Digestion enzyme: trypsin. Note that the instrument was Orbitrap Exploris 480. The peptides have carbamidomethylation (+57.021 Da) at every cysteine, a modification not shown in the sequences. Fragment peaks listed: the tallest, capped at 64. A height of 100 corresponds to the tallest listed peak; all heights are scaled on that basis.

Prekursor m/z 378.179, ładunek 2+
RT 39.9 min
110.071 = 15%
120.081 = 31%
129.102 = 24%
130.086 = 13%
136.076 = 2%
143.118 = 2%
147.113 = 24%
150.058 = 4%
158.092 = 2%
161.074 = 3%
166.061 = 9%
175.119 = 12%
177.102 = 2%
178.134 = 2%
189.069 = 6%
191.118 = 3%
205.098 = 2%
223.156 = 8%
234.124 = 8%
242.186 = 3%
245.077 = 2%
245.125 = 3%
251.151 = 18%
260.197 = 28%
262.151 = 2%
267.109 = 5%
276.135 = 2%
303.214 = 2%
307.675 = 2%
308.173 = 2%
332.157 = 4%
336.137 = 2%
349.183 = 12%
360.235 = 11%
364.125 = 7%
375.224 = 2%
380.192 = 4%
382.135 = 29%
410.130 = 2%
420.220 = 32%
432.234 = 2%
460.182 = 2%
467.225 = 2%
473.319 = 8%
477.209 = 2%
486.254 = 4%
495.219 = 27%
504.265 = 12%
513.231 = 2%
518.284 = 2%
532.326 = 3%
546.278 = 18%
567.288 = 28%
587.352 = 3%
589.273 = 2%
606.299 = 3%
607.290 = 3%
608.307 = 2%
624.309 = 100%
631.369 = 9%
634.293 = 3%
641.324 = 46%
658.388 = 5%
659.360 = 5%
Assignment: MGFASSR - 0.99
Mods: none | Formula: C31H50N10O10S | Theoretical neutral mass: 754.3432 Da | Matched intensity: 38% | Bonds covered: 6 of 6
Fragment assignments: y(1) = 175.12, y(2) = 262.15, y(3) = 349.18, y(4) = 420.22, y(5) = 567.29, y(6) = 624.31, b(2) = 189.07, b(3) = 336.14, y(1)-NH3 = 158.09, y(2)-NH3 = 245.13, y(3)-NH3 = 332.16, y(6)-H2O = 606.30, a(2) = 161.07, internal-GFA = 276.14, Imm-F = 120.08
Apparently also in the isolation window: FRQNLLGKR (3+), giving y(2) = 303.21, y(3) = 360.24, b(3) = 432.23, y(4) = 473.32, b(4) = 546.28, b(5) = 659.36